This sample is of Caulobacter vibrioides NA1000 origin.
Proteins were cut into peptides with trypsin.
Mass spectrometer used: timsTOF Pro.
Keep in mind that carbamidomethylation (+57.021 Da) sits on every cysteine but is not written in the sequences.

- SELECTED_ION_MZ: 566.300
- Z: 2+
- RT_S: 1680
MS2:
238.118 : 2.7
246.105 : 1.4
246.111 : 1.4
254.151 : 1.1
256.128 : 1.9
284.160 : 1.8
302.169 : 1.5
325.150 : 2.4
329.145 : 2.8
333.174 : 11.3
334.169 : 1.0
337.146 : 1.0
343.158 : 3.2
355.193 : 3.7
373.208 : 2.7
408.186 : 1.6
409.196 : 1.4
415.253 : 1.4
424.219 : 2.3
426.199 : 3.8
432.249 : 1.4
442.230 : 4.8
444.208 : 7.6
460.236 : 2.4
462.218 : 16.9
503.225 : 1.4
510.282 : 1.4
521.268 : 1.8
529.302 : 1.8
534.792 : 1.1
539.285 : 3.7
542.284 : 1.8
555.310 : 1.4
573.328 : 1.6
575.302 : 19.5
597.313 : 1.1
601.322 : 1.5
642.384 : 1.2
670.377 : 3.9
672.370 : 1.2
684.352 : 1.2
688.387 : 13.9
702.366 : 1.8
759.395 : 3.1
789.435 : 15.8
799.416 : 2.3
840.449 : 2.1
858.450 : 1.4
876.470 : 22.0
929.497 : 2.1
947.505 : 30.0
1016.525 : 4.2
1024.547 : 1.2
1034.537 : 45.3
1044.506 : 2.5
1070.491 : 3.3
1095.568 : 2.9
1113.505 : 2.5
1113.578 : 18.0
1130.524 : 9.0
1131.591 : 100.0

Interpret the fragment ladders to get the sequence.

For the precursor at m/z 566.300 in charge state 2+, the neutral mass is 1130.585 Da.

y ladder as read from the C-terminus, with water plus a proton (19.018) as the base:
y? 333.174: +314.156 = a gap that could be K + W, or Q + W
y? 462.218: +129.044 = E
y? 575.302: +113.084 = L/I
y? 688.387: +113.085 = L/I
y? 789.435: +101.048 = T
y? 876.470: +87.035 = S
y? 947.505: +71.035 = A
y? 1034.537: +87.032 = S
How far from the last y ion to MH+? 97.06 = P

From the N-terminus, the b series, with one proton (1.007) as its origin:
b? 256.128: +255.121 = a gap, not read here
b? 343.158: +87.030 = S
b? 444.208: +101.050 = T
b? 670.377: +226.169 = tentatively L/I + L/I
b? 799.416: +129.039 = E
Interval from the last b ion to the full peptide (MH+ less H2O): 314.17 = a gap that could be K + W

Partial sequence: PSASTLLE[314.156]. L is written for L/I.

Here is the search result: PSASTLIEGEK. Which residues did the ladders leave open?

GEK accounts for the 314.156 gap (calc. 314.159).
The whole peptide comes to 1130.582 Da, against 1130.585 measured.

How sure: almost certain, 99%
Ion assignments:
238.118	b3-18
256.128	b3
284.160	int. STL-18
302.169	int. STL
325.150	b4-18
333.174	y3
343.158	b4
373.208	int. ASTL
415.253	int. STLI
426.199	b5-18
444.208	b5
462.218	y4
539.285	b6-18
575.302	y5
642.384	a7
670.377	b7
688.387	y6
789.435	y7
799.416	b8
858.450	y8-18
876.470	y8
929.497	y9-18
947.505	y9
1016.525	y10-18
1034.537	y10
1131.591	precursor